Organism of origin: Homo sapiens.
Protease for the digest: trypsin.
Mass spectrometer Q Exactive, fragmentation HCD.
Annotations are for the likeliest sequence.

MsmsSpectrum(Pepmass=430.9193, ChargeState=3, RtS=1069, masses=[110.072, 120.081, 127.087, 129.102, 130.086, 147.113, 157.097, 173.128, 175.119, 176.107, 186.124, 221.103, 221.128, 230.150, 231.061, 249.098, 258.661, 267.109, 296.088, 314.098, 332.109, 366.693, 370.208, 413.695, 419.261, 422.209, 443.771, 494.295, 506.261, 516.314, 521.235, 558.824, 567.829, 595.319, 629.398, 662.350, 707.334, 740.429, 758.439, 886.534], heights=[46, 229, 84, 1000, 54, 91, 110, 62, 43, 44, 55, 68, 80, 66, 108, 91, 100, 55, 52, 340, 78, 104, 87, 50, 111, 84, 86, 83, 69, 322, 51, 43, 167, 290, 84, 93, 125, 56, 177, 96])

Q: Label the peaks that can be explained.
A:
- y(1) +K, 147.113
- y(4) +SGK, 419.261
- y(5) +P, 516.314
- y(5)++, 258.661
- y(6) +L, 629.398
- y(7) +E, 758.439
- y(8) +K, 886.534
- y(8)++, 443.771
- y(9)++ +T, 494.295
- y(10)++ +F, 567.829
- b(2) +GV, 157.097
- b(6), 662.350
- y(1)-NH3, 130.086
- y(7)-H2O, 740.429
- y(10)-H2O++, 558.824
- a(2), 129.102
- internal-GK, 186.124
- internal-TK, 230.150
- internal-PSGK, 370.208
- internal-FTKE, 506.261
- imm F, 120.081

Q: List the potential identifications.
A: GVFTKELPSGKK (confidence 99%)